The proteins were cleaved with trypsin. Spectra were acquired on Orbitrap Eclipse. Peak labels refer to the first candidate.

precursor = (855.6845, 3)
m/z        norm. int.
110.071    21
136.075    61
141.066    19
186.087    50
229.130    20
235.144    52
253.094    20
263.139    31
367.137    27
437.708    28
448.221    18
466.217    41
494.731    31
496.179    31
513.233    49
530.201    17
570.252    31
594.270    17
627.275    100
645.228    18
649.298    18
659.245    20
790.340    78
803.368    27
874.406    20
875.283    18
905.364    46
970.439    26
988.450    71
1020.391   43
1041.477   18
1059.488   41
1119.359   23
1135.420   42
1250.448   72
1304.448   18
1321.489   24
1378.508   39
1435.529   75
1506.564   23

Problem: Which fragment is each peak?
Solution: 513.23 -> y4+, 570.25 -> y5+ +G, 627.28 -> y6+ +G, 790.34 -> y7+ +Y, 905.36 -> y8+ +D, 1020.39 -> y9+ +D, 1135.42 -> y10+ +D, 1250.45 -> y11+ +D, 1321.49 -> y12+ +A, 1378.51 -> y13+ +G, 1435.53 -> y14+ +G, 1506.56 -> y15+ +A, 263.14 -> b2+ +VY, 448.22 -> b4+ +GQ, 649.30 -> b7+ +SGG, 803.37 -> b9+ +PG, 874.41 -> b10+ +A, 988.45 -> b12+ +GG, 1059.49 -> b13+ +A, 970.44 -> b12-H2O+, 1041.48 -> b13-H2O+, 235.14 -> a2+, 186.09 -> internal GQ, 253.09 -> internal HD, 367.14 -> internal GGHD, 110.07 -> Imm-H, 136.08 -> Imm-Y

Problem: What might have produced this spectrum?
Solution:
#1 VYGQSGGPGAGGAAGGADDDDYGGHDEL (99%)

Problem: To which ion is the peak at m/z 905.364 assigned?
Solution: mz=905.364; ion=y8+; description=the last 8 residues (DYGGHDEL), charge 1+

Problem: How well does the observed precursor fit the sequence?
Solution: -0.3 ppm, based on a calculated m/z of 855.6847.

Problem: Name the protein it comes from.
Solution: Chaperonin protein BiP (TGME49_311720, A0A125YJG5), residues 641 to 668.